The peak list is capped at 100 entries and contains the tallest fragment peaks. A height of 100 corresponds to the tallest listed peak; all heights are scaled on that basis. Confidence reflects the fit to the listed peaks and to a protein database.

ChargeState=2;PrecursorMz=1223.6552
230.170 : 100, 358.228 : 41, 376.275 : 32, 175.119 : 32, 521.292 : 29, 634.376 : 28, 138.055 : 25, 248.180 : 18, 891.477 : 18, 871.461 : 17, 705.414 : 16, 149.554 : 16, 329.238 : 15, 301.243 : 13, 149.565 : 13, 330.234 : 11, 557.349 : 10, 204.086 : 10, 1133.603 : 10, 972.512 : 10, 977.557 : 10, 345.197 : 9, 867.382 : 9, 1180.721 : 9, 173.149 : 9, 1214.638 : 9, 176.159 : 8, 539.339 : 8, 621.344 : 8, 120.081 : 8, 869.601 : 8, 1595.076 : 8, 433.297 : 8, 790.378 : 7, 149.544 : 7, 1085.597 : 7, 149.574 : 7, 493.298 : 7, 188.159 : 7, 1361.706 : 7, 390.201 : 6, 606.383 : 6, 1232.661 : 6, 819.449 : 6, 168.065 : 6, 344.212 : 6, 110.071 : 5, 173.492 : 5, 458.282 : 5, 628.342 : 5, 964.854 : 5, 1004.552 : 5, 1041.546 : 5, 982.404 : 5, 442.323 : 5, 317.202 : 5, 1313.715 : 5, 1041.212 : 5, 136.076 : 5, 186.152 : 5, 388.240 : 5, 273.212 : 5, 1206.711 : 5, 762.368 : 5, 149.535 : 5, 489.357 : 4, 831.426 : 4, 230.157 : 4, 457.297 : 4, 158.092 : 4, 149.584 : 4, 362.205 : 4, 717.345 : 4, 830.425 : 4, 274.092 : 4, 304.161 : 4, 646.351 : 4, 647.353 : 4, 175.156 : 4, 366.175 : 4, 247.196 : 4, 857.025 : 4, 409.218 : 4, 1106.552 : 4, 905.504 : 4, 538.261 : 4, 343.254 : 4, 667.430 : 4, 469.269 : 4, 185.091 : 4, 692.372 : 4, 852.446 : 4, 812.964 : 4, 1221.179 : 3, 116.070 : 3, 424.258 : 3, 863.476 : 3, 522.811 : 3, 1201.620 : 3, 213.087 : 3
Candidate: (tmt)-QYLAGELEVELTPQGTLAER, 99%
Modifications: a TMT 6/10/11-plex tag on the N-terminus
Theoretical neutral mass: 2445.2954 Da
Mass error: +0.2 ppm
Precursor neutral mass: 2445.296 Da
Assignments:
  230.170 cleaved tag
  358.228 b1
  175.119 y1
  521.292 b2
  634.376 b3
  891.477 b6
  871.461 y8
  705.414 b4
  330.234 a1
  1133.603 b8
  972.512 y9
  1214.638 y11
  1085.597 y10
  493.298 a2
  1361.706 b10
  606.383 a3
  1232.661 b9
  628.342 y6-H2O
  1004.552 b7
  1313.715 y12
  136.076 imm Y
  158.092 y1-NH3
  304.161 y2
  646.351 y6
  863.476 a6

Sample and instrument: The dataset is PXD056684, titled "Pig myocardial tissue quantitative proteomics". Species of origin: Sus scrofa domesticus. Recorded for this sample: strain: Large White; material: myocardial tissue. Proteins were cut into peptides with trypsin. Tandem mass spectra were obtained on Orbitrap Fusion by means of HCD fragmentation.